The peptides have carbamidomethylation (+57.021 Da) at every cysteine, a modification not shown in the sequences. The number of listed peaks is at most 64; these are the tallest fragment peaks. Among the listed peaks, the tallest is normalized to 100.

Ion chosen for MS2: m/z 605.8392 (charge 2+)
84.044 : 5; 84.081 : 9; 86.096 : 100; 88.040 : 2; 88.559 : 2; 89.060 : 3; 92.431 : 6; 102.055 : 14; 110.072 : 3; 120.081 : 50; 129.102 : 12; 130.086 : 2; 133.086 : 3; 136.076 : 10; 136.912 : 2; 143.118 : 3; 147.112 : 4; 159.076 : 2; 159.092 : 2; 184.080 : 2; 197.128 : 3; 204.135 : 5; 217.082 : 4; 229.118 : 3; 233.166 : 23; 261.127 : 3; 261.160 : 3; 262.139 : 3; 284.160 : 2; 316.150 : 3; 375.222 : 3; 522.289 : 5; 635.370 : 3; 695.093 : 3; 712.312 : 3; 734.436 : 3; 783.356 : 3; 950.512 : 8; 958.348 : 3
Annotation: 86.096 imm L/I, 120.081 imm F, 233.166 a2, 102.055 imm E, 129.102 y1-H2O, 84.081 imm K-NH3, 950.512 y8, 84.044 imm E-H2O, 522.289 y4, 147.112 y1, 217.082 SE internal, 262.139 y2, 635.370 y5, 316.150 SEV internal, 261.160 b2, 375.222 y3, 229.118 EV internal, 734.436 y6, 130.086 y1-NH3, 88.040 imm D
Assignment: LFSEVLFLDK (high)
Mods: none; Molecular formula: C59H91N11O16; Precursor mass error: -0.6 ppm; Intensity explained: 81%; Backbone bonds with an ion: 7 of 9; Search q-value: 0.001; Observed mass: 1209.664 Da; Order taken from the database: L1-F2, S3-E4

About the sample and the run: enzyme=trypsin.